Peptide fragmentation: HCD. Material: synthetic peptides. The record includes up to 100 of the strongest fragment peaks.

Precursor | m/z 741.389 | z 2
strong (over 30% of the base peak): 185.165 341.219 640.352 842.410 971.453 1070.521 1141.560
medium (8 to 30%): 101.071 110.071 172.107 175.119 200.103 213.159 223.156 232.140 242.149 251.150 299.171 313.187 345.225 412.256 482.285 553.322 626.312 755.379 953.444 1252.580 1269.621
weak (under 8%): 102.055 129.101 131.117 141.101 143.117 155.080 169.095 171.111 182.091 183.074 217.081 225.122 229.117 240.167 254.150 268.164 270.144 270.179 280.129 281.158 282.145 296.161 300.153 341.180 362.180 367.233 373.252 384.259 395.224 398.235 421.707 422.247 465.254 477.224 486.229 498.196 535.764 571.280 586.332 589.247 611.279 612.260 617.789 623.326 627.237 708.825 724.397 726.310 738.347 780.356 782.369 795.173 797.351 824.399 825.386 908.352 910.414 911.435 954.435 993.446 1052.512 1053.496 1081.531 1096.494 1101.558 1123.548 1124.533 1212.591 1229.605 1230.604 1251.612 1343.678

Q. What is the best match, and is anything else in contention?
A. VLQAVESDSAHLGR, 0.99

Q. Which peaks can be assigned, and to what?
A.
- 101.071: imm. Q
- 102.055: imm. E
- 110.071: imm. H
- 143.117: internal AV-28
- 171.111: internal AV
- 172.107: internal QA-28
- 175.119: y1
- 185.165: a2
- 200.103: internal QA
- 213.159: b2
- 217.081: internal ES
- 223.156: internal HL-28
- 229.117: internal VE
- 232.140: y2
- 242.149: internal LQ
- 251.150: internal HL
- 282.145: internal AVE-18
- 299.171: internal QAV
- 300.153: internal AVE
- 313.187: internal LQA
- 341.219: b3
- 345.225: y3
- 384.259: a4
- 395.224: b4-17
- 412.256: b4
- 421.707: y8^2
- 465.254: y4-17
- 477.224: y9-18^2
- 482.285: y4
- 486.229: y9^2
- 535.764: y10^2
- 553.322: y5
- 571.280: y11^2
- 623.326: y6-17
- 626.312: y12-18^2
- 640.352: y6
- 738.347: y7-17
- 755.379: y7
- 911.435: b9-18
- 953.444: y9-18
- 954.435: y9-17
- 971.453: y9
- 1052.512: y10-18
- 1053.496: y10-17
- 1070.521: y10
- 1123.548: y11-18
- 1124.533: y11-17
- 1141.560: y11
- 1251.612: y12-18
- 1252.580: y12-17
- 1269.621: y12

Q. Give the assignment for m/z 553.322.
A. That peak, m/z 553.322, is y5: the last 5 residues (AHLGR), charge 1+.